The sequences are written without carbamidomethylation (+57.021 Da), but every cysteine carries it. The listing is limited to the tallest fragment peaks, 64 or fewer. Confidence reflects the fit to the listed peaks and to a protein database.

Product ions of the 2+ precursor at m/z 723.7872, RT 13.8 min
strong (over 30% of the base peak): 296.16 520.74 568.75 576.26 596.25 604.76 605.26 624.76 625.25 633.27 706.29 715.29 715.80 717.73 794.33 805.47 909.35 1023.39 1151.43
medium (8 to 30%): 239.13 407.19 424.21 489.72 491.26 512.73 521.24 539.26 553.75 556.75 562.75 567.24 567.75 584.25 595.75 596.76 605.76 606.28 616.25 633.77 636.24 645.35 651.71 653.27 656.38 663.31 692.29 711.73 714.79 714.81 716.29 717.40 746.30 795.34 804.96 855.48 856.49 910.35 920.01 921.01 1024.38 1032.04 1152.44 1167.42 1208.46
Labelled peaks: y2 (239.13), y3 (296.16), y4-NH3 (407.19), y4 (424.21), b5 (491.26), y5-NH3 (521.24), y10++ (556.75), b11++ or y11-H2O++ (576.26), b12++ (604.76), b6 (606.28), b13++ (633.27), y6-NH3 (636.24), b7-H2O (645.35), y6 (653.27), b7 (663.31), parent-H2O++ (714.79), b8 (794.33), b8 iso1 (795.34), b9 (909.35), b9 iso1 (910.35), b10 (1023.39), b10 iso1 (1024.38), b11 (1151.43), b12 (1208.46)
Plausible peptides:
- GGYGRDGMDNQGGY	secure, 99%
Modified residues: none
Chemical formula: C58H83N19O23S
Calculated monoisotopic mass: 1445.5630 Da
Mass error: -2.2 ppm
Intensity explained: 36%
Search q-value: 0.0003
Neutral mass: 1445.560 Da
Cleavage: one end was not made by the enzyme
Order taken from the database: G1-G4

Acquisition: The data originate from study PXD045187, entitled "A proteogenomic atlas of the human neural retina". Source organism: Homo sapiens. Sample conditions: material: neural retina; clinical group: healthy (no visual impairment). Proteins were digested with chymotrypsin. MS used: timsTOF Pro 2. Fragment masses are of low resolution, good to about 0.5 m/z.